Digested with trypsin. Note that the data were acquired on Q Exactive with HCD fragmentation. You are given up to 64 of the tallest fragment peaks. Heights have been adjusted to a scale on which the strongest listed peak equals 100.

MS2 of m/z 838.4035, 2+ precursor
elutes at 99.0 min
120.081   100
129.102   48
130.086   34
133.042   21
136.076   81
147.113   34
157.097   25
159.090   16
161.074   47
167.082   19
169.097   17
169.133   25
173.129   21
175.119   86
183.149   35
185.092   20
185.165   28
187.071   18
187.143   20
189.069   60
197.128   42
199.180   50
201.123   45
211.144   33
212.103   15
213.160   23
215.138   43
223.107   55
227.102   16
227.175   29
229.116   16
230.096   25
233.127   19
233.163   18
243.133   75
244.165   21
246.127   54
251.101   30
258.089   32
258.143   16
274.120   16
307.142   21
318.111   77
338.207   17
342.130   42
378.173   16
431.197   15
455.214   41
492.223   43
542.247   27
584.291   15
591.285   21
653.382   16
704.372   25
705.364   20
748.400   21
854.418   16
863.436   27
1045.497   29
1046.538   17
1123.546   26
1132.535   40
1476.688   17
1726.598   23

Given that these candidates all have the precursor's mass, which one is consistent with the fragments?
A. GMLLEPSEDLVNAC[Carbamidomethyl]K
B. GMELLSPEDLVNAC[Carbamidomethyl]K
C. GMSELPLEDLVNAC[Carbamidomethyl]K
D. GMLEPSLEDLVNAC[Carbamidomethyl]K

(B)

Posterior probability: 99%
Ion assignments: 129.10 y1-H2O, 130.09 y1-NH3, 133.04 C(cam) immonium, 147.11 y1, 161.07 a2, 189.07 b2, 307.14 y2, 318.11 b3, 342.13 int PED, 378.17 y3, 431.20 b4, 455.21 int PEDL, 492.22 y4, 591.29 y5, 704.37 y6, 1045.50 y9, 1132.54 y10